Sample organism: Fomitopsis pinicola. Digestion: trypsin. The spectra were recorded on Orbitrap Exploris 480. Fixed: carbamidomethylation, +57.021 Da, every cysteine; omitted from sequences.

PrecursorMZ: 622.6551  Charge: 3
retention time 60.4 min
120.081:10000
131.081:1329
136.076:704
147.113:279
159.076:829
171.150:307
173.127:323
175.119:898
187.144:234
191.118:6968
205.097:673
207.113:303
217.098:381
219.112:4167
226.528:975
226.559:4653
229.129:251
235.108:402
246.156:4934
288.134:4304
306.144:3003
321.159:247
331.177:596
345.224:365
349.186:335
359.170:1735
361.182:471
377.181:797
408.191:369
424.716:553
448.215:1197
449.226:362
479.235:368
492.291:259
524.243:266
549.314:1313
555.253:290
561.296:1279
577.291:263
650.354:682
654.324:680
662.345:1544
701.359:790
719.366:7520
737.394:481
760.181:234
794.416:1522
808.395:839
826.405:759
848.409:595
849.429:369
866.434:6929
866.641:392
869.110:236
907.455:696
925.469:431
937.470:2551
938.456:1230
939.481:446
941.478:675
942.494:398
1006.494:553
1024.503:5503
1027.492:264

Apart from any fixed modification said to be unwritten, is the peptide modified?
Modifications to report: none.

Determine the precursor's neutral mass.
By the relation M = (m/z − 1.00728) × 3, M is 1864.943 Da.

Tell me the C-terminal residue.
Arginine, i.e. R.

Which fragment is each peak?
175.12 y1 +R, 345.22 y3 +LG, 492.29 y4 +F, 549.31 y5 +G, 650.35 y6 +T, 737.39 y7 +S, 794.42 y8 +G, 941.48 y9 +F, 159.08 b2 +SA, 555.25 b6, 654.32 b7 +V, 826.41 b9 +AT, 925.47 b10 +V, 808.40 b9-H2O, 907.46 b10-H2O, 131.08 a2, 120.08 immonium F

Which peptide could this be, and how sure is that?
{"SATTGHVATVFGSTGFLGR": 0.99}
Looks chimeric with: AFSAFGTLSDAR, charge 2, m/z 621.81; its peaks: 219.11 b2, 246.16 y2, 306.14 b3, 361.18 y3, 377.18 b4, 448.22 y4, 561.30 y5, 662.35 y6, 719.37 y7, 866.43 y8, 937.47 y9, 1024.50 y10